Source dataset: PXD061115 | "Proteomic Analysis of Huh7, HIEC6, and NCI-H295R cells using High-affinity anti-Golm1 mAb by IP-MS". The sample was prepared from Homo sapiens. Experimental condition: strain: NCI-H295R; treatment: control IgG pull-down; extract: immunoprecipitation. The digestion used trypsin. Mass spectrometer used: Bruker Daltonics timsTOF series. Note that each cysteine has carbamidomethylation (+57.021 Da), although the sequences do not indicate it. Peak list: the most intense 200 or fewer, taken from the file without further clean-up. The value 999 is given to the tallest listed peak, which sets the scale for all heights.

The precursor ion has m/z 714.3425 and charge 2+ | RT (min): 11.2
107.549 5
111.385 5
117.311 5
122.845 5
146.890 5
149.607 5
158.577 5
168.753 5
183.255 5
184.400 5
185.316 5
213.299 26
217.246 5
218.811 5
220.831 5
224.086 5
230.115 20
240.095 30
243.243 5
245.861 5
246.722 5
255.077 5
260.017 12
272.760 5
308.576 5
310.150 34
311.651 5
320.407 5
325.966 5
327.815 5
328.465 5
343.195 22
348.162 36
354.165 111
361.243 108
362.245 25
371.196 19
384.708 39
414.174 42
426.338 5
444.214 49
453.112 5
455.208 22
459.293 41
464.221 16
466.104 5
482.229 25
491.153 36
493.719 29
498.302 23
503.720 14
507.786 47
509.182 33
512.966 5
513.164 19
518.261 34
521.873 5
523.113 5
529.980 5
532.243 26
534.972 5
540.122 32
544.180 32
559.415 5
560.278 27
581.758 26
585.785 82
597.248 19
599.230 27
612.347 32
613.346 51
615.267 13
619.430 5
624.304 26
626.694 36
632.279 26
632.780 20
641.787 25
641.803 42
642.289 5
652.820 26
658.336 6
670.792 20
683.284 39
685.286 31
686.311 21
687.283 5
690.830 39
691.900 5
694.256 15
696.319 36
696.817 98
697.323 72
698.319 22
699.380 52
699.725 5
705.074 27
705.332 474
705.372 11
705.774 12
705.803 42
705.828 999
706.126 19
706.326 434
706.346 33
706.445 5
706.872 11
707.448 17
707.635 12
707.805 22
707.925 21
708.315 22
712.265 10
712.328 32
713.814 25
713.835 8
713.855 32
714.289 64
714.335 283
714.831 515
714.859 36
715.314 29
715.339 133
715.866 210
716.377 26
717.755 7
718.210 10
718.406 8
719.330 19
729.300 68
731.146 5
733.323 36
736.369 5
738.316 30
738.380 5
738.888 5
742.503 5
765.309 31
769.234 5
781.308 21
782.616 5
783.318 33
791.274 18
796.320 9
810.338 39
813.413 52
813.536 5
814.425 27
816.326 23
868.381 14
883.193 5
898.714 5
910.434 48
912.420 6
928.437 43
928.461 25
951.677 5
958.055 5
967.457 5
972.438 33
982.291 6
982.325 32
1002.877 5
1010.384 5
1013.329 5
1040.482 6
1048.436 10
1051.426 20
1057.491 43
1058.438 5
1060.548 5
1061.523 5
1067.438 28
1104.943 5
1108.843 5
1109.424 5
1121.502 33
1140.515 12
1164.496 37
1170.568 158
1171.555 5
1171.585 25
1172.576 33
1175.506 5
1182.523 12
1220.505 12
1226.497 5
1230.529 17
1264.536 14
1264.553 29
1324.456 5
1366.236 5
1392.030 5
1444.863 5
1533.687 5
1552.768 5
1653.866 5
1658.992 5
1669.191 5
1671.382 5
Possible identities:
- QELEDNSNHLTK (confident, 99%)
Modified residues: none | Error: +1.1 ppm | Cleavages seen: 8 of 11 | From protein: Adenomatous polyposis coli protein (APC, P25054)
Fragment matches: 230.115 (a2) | 240.095 (b2-H2O) | 343.195 (a3) | 354.165 (b3-NH3) | 361.243 (y3) | 362.245 (y3 M+1) | 371.196 (b3) | 482.229 (b4-H2O) | 498.302 (y4) | 581.758 (b10-H2O++) | 585.785 (y10++) | 597.248 (b5-H2O) | 612.347 (y5) | 615.267 (b5) | 632.279 (b11-H2O++) | 632.780 (b11-H2O++ M+1) | 641.803 (y11-NH3++) | 699.380 (y6) | 705.332 (precursor-H2O++) | 705.828 (precursor-NH3++) | 706.326 (precursor-NH3++ M+1) | 712.265 (b6-NH3) | 714.335 (precursor++) | 729.300 (b6) | 813.413 (y7) | 816.326 (b7) | 910.434 (y8-H2O) | 928.437 (y8) | 1057.491 (y9) | 1067.438 (b9) | 1170.568 (y10) | 1264.536 (b11-NH3)